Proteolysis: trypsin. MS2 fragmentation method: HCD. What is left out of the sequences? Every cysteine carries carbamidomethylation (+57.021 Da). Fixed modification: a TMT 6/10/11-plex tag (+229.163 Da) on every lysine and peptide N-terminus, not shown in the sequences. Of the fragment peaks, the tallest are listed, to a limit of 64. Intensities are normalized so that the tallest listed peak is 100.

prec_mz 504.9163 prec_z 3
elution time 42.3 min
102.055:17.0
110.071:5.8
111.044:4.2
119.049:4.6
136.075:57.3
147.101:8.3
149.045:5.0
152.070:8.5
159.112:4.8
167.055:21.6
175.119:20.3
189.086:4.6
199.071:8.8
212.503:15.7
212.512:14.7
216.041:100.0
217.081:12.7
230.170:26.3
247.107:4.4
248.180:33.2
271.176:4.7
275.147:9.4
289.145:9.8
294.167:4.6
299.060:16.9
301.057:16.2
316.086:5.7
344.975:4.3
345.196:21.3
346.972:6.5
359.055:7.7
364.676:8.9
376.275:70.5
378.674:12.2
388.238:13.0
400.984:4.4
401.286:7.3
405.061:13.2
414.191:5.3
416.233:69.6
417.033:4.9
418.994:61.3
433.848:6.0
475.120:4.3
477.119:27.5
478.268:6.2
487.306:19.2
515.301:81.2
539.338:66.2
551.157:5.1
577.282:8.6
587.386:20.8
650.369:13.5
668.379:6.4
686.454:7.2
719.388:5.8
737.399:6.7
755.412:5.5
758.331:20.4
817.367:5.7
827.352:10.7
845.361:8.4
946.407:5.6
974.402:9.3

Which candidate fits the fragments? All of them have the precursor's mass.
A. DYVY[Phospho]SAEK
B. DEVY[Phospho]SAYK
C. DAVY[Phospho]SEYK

Result: C, DAVY[Phospho]SEYK.

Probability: 99%
Peak annotations:
  102.055 imm. E
  136.075 imm. Y
  189.086 int(SE-28)
  199.071 int(SE-18)
  216.041 imm. Y(ph)
  217.081 int(SE)
  230.170 whole tag
  345.196 b1
  376.275 y1
  388.238 a2
  416.233 b2
  487.306 a3
  515.301 b3
  539.338 y2
  650.369 y3-18
  668.379 y3
  737.399 y4-18
  755.412 y4
  758.331 b4
  817.367 a5
  827.352 b5-18
  845.361 b5
  946.407 a6
  974.402 b6